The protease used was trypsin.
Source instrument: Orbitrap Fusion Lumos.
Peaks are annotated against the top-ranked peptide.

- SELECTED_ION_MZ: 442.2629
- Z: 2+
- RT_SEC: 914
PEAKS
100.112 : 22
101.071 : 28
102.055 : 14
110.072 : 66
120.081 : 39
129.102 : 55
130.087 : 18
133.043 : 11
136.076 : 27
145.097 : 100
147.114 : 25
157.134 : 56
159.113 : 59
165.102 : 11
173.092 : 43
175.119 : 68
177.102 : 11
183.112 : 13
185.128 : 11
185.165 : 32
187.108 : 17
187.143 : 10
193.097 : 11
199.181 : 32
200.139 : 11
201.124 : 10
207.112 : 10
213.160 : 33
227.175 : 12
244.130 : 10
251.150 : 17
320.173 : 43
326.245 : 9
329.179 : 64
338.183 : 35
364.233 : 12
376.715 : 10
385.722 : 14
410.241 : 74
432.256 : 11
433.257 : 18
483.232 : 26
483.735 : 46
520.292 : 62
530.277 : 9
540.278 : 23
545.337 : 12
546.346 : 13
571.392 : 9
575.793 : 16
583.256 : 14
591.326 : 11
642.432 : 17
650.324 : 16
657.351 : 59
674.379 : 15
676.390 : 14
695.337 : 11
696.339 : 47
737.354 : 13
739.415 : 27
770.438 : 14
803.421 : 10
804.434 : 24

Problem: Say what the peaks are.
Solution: 175.12: y1, 520.29: y4, 657.35: y5, 329.18: y5++, 770.44: y6, 385.72: y6++, 227.18: b2, 364.23: b3, 320.17: y5-H2O++, 376.72: y6-H2O++, 199.18: a2, 433.26: prec-H2O++, 110.07: imm(H)

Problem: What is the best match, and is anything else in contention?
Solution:
1) ILHTMLR [95%]

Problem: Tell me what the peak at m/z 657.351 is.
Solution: What appears at m/z 657.351 is y5, namely the last 5 residues (HTMLR), charge 1+.